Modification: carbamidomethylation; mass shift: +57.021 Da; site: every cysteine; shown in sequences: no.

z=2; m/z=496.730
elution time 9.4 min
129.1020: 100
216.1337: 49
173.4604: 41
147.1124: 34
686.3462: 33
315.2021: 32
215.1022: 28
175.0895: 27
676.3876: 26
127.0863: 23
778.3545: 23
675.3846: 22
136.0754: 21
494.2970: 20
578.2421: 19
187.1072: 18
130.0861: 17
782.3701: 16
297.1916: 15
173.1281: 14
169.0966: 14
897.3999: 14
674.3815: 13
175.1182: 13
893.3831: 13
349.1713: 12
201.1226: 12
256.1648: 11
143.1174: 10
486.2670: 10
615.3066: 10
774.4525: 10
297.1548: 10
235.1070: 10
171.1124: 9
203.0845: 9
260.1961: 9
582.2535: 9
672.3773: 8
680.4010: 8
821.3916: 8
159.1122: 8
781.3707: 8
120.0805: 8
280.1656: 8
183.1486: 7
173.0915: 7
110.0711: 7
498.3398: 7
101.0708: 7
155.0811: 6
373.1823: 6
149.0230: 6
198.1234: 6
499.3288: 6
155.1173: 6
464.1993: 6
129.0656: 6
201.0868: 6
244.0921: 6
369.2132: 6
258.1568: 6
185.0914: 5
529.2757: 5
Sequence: VDSINDSDK
Estimated confidence: confident, 99%
Also possible: none found
Modified residues: none
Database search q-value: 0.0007
Measured neutral mass: 991.445 Da
Residues whose order the peaks leave open: S3-I4, S7-D8
Peak assignments:
129.1020: 100 <y1-H2O>
216.1337: 49 <?>
173.4604: 41 <?>
147.1124: 34 <y1>
686.3462: 33 <?>
315.2021: 32 <?>
215.1022: 28 <b2>
175.0895: 27 <?>
676.3876: 26 <?>
127.0863: 23 <?>
778.3545: 23 <y7>
675.3846: 22 <?>
136.0754: 21 <?>
494.2970: 20 <?>
578.2421: 19 <y5>
187.1072: 18 <a2>
130.0861: 17 <y1-NH3>
782.3701: 16 <?>
297.1916: 15 <?>
173.1281: 14 <?>
169.0966: 14 <?>
897.3999: 14 <?>
674.3815: 13 <?>
175.1182: 13 <?>
893.3831: 13 <y8>
349.1713: 12 <y3>
201.1226: 12 <?>
256.1648: 11 <?>
143.1174: 10 <?>
486.2670: 10 <?>
615.3066: 10 <?>
774.4525: 10 <?>
297.1548: 10 <?>
235.1070: 10 <?>
171.1124: 9 <?>
203.0845: 9 <?>
260.1961: 9 <?>
582.2535: 9 <?>
672.3773: 8 <?>
680.4010: 8 <?>
821.3916: 8 <?>
159.1122: 8 <?>
781.3707: 8 <?>
120.0805: 8 <?>
280.1656: 8 <?>
183.1486: 7 <?>
173.0915: 7 <?>
110.0711: 7 <?>
498.3398: 7 <?>
101.0708: 7 <?>
155.0811: 6 <?>
373.1823: 6 <?>
149.0230: 6 <?>
198.1234: 6 <?>
499.3288: 6 <?>
155.1173: 6 <?>
464.1993: 6 <y4>
129.0656: 6 <?>
201.0868: 6 <?>
244.0921: 6 <?>
369.2132: 6 <?>
258.1568: 6 <?>
185.0914: 5 <?>
529.2757: 5 <?>

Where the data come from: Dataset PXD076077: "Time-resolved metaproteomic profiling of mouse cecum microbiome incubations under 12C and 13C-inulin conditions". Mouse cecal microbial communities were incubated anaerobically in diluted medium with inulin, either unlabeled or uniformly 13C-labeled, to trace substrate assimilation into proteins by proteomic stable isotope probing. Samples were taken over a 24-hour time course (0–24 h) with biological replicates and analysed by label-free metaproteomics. Cleaved with trypsin. Peptides were fragmented with HCD and the spectra were recorded on Orbitrap Fusion.